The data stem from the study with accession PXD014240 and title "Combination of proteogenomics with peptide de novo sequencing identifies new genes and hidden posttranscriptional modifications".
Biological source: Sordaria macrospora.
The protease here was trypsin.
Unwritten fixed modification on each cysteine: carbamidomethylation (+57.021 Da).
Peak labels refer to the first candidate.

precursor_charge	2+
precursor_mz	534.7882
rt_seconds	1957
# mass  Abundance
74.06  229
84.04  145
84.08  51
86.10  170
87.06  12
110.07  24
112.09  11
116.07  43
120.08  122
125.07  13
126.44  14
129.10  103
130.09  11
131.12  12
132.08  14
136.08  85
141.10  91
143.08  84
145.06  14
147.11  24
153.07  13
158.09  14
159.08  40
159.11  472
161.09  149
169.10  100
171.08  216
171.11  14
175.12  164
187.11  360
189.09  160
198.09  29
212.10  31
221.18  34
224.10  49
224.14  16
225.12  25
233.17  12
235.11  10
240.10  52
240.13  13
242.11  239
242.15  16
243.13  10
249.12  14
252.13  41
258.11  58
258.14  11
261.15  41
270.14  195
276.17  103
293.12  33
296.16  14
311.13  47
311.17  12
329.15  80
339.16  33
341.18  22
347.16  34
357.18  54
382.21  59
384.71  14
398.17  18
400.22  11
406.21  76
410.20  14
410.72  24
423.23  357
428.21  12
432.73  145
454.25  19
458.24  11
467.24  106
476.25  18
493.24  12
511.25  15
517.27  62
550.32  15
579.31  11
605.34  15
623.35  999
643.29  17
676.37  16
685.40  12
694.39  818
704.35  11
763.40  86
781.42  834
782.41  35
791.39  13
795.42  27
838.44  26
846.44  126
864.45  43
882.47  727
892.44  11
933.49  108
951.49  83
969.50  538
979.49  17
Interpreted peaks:
y1	175.12
y2	276.17
y3	423.23
y5	623.35
y6	694.39
y7	781.42
y8	882.47
y9	969.50
b2	187.11
y1-NH3	158.09
y3-NH3	406.21
y5-H2O	605.34
y6-H2O	676.37
y7-H2O	763.40
y7-H2O^2	382.21
y8-H2O	864.45
y8-H2O^2	432.73
y9-H2O	951.49
y9-H2O^2	476.25
b2-H2O	169.10
b3-H2O	270.14
b4-H2O	357.18
b5-H2O	428.21
a2	159.11
int SA	159.08
int ST-CO	161.09
int ST-H2O	171.08
int ST	189.09
int FT	249.12
int STSA	347.16
imm. L/I	86.10
imm. R-NH3	112.09
imm. F	120.08
Candidate peptides:
#1 VSTSASLFTR - high
Modified residues: none; Formula: C46H77N13O16; Organism: Sordaria macrospora; Residues whose order the peaks leave open: S6-L7